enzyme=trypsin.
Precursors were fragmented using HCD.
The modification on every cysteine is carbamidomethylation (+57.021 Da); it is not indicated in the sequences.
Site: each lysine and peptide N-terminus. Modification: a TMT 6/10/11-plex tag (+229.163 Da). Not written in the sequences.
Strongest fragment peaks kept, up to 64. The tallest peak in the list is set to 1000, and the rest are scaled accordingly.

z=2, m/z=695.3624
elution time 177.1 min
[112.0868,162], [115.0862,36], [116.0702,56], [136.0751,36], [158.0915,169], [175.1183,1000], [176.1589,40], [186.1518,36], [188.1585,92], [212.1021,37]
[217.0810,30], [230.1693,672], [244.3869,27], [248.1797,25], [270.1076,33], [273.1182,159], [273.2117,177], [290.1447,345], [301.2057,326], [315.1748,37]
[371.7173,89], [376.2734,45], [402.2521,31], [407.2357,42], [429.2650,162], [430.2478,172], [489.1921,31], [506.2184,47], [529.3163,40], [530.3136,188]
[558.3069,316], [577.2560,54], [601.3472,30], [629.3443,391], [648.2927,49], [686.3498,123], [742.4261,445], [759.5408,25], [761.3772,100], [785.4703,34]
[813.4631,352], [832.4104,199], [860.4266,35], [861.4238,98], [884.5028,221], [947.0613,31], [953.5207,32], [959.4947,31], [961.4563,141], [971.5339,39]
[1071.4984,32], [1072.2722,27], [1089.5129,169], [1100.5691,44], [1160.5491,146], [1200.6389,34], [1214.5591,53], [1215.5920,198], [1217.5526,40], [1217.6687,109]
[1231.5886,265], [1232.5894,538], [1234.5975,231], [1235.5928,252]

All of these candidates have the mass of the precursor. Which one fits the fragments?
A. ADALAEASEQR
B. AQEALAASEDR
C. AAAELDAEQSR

The answer is AQEALAASEDR, option B. Matched b and y ions stand at 4 for A, 19 for B and 4 for C.

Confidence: confident, 99%
Labelled peaks: {"immonium R-NH3": 112.0868, "y1-NH3": 158.0915, "y1": 175.1183, "internal SE": 217.0810, "cleaved tag": 230.1693, "y2-NH3": 273.1182, "a1": 273.2117, "y2": 290.1447, "b1": 301.2057, "b2": 429.2650, "y4-NH3": 489.1921, "y4": 506.2184, "a3": 530.3136, "b3": 558.3069, "y5": 577.2560, "a4": 601.3472, "b4": 629.3443, "y6": 648.2927, "parent-H2O++": 686.3498, "b5": 742.4261, "y7": 761.3772, "a6": 785.4703, "b6": 813.4631, "y8": 832.4104, "b7": 884.5028, "b8-H2O": 953.5207, "y9": 961.4563, "b8": 971.5339, "y10-H2O": 1071.4984, "y10": 1089.5129, "b9": 1100.5691, "b10": 1215.5920}